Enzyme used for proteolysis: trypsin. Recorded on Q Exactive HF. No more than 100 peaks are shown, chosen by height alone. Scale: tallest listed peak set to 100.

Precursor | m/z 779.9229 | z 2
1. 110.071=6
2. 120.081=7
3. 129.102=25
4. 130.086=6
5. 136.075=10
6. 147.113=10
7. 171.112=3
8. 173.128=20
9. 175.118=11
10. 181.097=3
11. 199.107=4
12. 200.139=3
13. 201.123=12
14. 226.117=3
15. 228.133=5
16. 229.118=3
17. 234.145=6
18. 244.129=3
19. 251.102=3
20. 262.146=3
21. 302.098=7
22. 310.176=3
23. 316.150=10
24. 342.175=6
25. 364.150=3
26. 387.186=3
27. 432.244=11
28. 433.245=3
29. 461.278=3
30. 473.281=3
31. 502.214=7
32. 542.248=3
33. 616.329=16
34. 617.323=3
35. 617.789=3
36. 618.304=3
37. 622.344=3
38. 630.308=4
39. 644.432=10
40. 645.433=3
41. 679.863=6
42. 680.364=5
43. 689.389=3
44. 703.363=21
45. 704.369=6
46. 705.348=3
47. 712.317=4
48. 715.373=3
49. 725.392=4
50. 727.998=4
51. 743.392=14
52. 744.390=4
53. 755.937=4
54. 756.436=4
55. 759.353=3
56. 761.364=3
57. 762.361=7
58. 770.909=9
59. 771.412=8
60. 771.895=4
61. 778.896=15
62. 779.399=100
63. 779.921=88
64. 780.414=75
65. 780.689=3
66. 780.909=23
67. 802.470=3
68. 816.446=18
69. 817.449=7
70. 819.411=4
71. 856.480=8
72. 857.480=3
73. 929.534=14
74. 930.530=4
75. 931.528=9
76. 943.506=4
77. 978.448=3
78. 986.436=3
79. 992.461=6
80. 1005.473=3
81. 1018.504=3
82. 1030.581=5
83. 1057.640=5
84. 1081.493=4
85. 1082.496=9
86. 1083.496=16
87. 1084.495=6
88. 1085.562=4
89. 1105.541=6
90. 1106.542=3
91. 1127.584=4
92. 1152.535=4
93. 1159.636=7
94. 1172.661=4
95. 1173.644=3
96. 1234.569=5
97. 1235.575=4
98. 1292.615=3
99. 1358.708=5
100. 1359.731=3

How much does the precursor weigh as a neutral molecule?
First m/z − 1.00728, then × 2: 1557.831 Da.

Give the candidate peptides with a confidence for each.
SIDADKILSPSPTSK, probability 0.99

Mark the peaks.
m/z 147.113: y1 +K
m/z 234.145: y2 +S
m/z 432.244: y4 +PT
m/z 616.329: y6 +PS
m/z 703.363: y7 +S
m/z 816.446: y8 +L
m/z 929.534: y9 +I
m/z 1172.661: y11 +DK
m/z 622.344: y12++ +A
m/z 1358.708: y13 +D
m/z 679.863: y13++
m/z 201.123: b2 +SI
m/z 316.150: b3 +D
m/z 387.186: b4 +A
m/z 502.214: b5 +D
m/z 630.308: b6 +K
m/z 743.392: b7 +I
m/z 856.480: b8 +L
m/z 943.506: b9 +S
m/z 1127.584: b11 +PS
m/z 129.102: y1-H2O
m/z 130.086: y1-NH3
m/z 173.128: a2
m/z 770.909: precursor-H2O++
m/z 779.921: precursor++
m/z 171.112: internal PT-CO
m/z 181.097: internal PT-H2O
m/z 199.107: internal PT
m/z 229.118: internal ID
m/z 244.129: internal DK
m/z 302.098: internal DAD
m/z 433.245: y4 iso1
m/z 680.364: y13++ iso1
m/z 704.369: y7 iso1
m/z 744.390: b7 iso1
m/z 771.412: precursor-H2O++ iso1
m/z 817.449: y8 iso1
m/z 857.480: b8 iso1
m/z 930.530: y9 iso1

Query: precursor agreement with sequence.
The theoretical value, m/z 779.9198, yields a relative error of +4.0 ppm.

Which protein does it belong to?
PDZ domain-containing protein (A0A7M7IQK8), residues 1050 to 1064 (other genes whose proteins hold it: 14).

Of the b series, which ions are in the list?
b2, b3, b4, b5, b6, b7, b8, b9 and b11.

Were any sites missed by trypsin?
1 missed, following K6.